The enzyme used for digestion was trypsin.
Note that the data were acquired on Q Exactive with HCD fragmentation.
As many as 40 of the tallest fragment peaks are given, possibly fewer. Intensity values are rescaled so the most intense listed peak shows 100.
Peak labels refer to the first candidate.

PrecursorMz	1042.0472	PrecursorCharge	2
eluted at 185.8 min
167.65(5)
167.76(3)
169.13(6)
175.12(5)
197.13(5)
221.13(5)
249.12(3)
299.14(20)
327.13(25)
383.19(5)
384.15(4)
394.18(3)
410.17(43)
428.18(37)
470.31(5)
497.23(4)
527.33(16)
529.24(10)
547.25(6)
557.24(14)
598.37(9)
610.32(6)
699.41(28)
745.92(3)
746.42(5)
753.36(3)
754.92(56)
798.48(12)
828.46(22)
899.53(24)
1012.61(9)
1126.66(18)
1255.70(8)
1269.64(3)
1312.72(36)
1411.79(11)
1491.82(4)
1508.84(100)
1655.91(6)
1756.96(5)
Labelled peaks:
internal-PV-CO 169.13
y1 175.12
internal-PV 197.13
internal-TF-CO 221.13
internal-TF 249.12
a2 299.14
b2 327.13
internal-PVGE 383.19
b3-H2O 410.17
b3 428.18
y4 470.31
internal-PVGEN 497.23
y5 527.33
b4-H2O 557.24
y6 598.37
internal-PVGENL 610.32
y7 699.41
y15-H2O^2 745.92
y15-NH3^2 746.42
b6-H2O 753.36
y15^2 754.92
y8 798.48
y16^2 828.46
y9 899.53
y10 1012.61
y11 1126.66
y12 1255.70
y13 1312.72
y14 1411.79
y15-NH3 1491.82
y15 1508.84
y16 1655.91
y17 1756.96
Peptide: YYTFPVGENLTVTAGPVVR, 0.99
PTMs: none
Formula: C97H147N23O28
Calculated mass: 2082.0786 Da
Intensity explained: 94%
Backbone bonds with an ion: 15 of 18
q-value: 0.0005
Cleavage: one end was not made by the enzyme